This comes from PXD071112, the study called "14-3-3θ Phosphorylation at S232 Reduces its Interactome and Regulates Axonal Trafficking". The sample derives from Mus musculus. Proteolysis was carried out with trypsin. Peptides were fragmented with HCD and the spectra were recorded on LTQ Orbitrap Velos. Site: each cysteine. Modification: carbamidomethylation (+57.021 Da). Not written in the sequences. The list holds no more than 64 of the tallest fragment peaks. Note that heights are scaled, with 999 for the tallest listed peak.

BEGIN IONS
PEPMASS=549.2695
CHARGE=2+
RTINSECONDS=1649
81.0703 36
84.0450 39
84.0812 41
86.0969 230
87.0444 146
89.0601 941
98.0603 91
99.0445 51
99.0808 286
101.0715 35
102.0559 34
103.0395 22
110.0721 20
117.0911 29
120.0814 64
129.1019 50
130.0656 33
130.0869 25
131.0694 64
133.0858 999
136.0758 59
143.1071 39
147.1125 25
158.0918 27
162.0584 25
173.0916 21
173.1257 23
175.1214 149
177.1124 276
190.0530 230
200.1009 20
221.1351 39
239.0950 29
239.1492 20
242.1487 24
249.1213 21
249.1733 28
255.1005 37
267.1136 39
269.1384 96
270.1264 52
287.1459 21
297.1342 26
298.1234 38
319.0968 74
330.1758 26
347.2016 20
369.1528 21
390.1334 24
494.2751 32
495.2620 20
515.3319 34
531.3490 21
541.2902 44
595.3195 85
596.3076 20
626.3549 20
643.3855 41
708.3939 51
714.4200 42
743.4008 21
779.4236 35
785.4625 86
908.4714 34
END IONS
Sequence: [Acetyl]-M[Oxidation]EAITFTAR (0.99)
Mods: acetylation on the N-terminus and oxidation on M1
Mass error: +2.0 ppm
Intensity explained: 21%
Backbone bonds with an ion: 7 of 8
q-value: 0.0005
From protein: TBC1 domain family member 1 (Tbc1d1, Q60949)
Residues: 1-9
Organism: Mus musculus
Stretches of unproven order: T7-A8
Peak annotations:
- y1 +R, 175.1214
- y3 +TA, 347.2016
- y4 +F, 494.2751
- y5 +T, 595.3195
- y6 +I, 708.3939
- y8 +EA, 908.4714
- b1 +[Acetyl]-M[Oxidation], 190.0530
- b2 +E, 319.0968
- b3 +A, 390.1334
- y1-NH3, 158.0918
- y3-NH3, 330.1758
- a1, 162.0584
- imm E-H2O, 84.0450
- imm L/I, 86.0969
- imm E, 102.0559
- imm F, 120.0814